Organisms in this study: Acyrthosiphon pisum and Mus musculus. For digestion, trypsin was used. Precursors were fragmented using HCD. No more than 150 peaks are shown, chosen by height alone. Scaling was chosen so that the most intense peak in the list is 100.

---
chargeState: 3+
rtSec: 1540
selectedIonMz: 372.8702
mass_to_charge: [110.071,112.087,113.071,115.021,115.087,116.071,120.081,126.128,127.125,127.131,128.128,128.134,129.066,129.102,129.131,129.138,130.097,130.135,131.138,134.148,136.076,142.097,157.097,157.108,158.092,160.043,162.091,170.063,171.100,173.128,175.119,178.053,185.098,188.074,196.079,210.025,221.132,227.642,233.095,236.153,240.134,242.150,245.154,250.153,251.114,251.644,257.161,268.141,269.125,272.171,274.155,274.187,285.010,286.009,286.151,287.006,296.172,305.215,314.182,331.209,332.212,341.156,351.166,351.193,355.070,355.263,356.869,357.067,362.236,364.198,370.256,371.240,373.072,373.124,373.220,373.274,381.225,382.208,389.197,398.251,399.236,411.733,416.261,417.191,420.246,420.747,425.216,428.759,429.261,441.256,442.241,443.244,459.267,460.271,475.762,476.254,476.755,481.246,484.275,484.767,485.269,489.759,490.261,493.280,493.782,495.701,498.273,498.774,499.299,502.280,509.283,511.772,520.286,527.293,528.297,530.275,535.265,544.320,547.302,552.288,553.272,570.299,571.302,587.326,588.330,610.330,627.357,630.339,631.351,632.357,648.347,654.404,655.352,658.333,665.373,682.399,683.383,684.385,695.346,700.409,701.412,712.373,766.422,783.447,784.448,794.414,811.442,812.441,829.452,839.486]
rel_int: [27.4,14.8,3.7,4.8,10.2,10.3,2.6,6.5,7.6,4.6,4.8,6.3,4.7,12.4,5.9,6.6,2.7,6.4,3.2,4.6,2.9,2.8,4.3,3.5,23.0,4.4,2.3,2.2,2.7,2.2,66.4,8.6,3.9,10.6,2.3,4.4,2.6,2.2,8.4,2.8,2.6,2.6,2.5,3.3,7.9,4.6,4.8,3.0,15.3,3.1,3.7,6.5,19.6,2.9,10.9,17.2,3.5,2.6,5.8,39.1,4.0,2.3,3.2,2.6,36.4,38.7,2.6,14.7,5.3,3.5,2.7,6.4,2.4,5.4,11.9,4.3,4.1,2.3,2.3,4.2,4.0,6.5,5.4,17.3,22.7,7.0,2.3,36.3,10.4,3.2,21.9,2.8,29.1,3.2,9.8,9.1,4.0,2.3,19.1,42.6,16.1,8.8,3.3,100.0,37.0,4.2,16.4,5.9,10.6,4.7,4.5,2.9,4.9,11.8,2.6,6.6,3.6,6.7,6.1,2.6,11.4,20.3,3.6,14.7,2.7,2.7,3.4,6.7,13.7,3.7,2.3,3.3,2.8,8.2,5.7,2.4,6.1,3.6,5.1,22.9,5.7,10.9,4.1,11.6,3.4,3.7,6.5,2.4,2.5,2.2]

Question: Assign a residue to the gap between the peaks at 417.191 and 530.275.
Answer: Delta = 113.084; match: leucine or isoleucine (L/I) (residue mass 113.084).

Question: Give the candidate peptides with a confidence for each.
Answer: MERLQQGVR
Probability: 99%

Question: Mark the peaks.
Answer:
m/z 493.28: y8++
m/z 175.12: y1+
m/z 484.77: y8-NH3++
m/z 331.21: y3+
m/z 493.78: y8++ isotope
m/z 428.76: y7++
m/z 459.27: y4+
m/z 158.09: y1-NH3+
m/z 700.41: y6+
m/z 420.25: y7-NH3++
m/z 442.24: y4-NH3+
m/z 570.30: y5-NH3+
m/z 484.28: y8-H2O++
m/z 417.19: b3+
m/z 485.27: y8-NH3++ isotope
m/z 112.09: immonium R-NH3
m/z 587.33: y5+
m/z 129.10: internal GV-CO
m/z 527.29: internal ERLQ
m/z 286.15: internal ER
m/z 429.26: y7++ isotope
m/z 233.10: a2+
m/z 658.33: b5+
m/z 420.75: y7-NH3++ isotope
m/z 630.34: a5+
m/z 530.28: b4+
m/z 274.19: y2+
m/z 683.38: y6-NH3+
m/z 314.18: y3-NH3+
m/z 701.41: y6+ isotope
m/z 257.16: y2-NH3+
m/z 502.28: a4+
m/z 157.10: internal GV
m/z 398.25: internal RLQ
m/z 381.23: internal ERL-H2O
m/z 399.24: internal ERL
m/z 332.21: y3+ isotope
m/z 684.39: y6-NH3+ isotope
m/z 571.30: y5-NH3+ isotope
m/z 157.11: y1-H2O+
m/z 460.27: y4+ isotope
m/z 441.26: y4-H2O+
m/z 268.14: internal ER-H2O
m/z 443.24: y4-NH3+ isotope
m/z 588.33: y5+ isotope
m/z 242.15: internal LQ
m/z 528.30: internal ERLQ isotope
m/z 389.20: a3+
m/z 839.49: y7-NH3+

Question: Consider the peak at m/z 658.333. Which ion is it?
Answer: m/z: 658.333 | Ion: b5+ | Description: the first 5 residues (MERLQ), charge 1+

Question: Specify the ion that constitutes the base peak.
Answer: That's y8++ at m/z 493.280, in other words the last 8 residues (ERLQQGVR), charge 2+.

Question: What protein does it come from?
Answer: Excitatory amino acid transporter 1 (Slc1a3, P56564, Mus musculus), residues 15 to 23.

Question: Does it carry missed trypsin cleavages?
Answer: The count is 1, after R3.